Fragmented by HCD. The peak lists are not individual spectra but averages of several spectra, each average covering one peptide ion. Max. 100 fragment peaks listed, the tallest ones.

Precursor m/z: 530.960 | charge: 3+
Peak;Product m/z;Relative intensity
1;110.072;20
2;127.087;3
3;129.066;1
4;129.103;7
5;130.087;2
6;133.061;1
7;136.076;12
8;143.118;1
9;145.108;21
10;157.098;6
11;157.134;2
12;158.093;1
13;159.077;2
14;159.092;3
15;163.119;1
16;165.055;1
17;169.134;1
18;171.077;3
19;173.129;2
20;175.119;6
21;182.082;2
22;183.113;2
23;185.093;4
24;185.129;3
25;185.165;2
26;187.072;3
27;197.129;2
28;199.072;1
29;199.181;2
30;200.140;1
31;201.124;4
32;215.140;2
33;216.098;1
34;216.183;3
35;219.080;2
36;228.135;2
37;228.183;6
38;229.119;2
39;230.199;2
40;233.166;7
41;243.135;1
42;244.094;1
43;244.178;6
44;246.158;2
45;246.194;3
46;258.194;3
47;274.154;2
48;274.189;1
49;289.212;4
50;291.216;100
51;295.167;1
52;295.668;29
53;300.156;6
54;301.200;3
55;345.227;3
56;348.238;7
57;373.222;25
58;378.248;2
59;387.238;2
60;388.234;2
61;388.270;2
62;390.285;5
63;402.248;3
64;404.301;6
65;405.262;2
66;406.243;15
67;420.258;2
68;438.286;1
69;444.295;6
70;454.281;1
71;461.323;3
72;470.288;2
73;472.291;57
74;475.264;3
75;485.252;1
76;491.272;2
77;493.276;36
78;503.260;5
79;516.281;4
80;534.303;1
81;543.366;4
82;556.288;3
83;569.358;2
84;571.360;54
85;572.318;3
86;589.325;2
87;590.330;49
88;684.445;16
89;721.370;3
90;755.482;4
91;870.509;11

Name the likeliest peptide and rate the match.
[iTRAQ4plex]-VEVVLADMPSDK[iTRAQ4plex]
Assignment confidence: secure, 99%

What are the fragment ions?
| m/z | ion |
|---|---|
| 291.216 | y1 |
| 472.291 | b3 |
| 571.360 | b4 |
| 590.330 | y4 |
| 493.276 | y3 |
| 295.668 | y4++ |
| 373.222 | b2 |
| 145.108 | whole tag |
| 684.445 | b5 |
| 406.243 | y2 |
| 870.509 | b7 |
| 444.295 | a3 |
| 157.098 | int. PS-CO |
| 244.178 | b1 |
| 300.156 | int. LAD |
| 201.124 | int. EV-CO |
| 543.366 | a4 |
| 755.482 | b6 |
| 185.093 | int. PS |
| 475.264 | y3-H2O |
| 185.129 | int. LA |
| 187.072 | int. AD |
| 216.183 | a1 |
| 345.227 | a2 |
| 572.318 | y4-H2O |
| 721.370 | y5 |
| 229.119 | int. EV |
| 388.234 | y2-H2O |
| 157.134 | int. LA-CO |
| 159.077 | int. AD-CO |
| 454.281 | b3-H2O |
| 274.189 | y1-NH3 |

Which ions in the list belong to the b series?
b1, b2, b3, b4, b5, b6 and b7.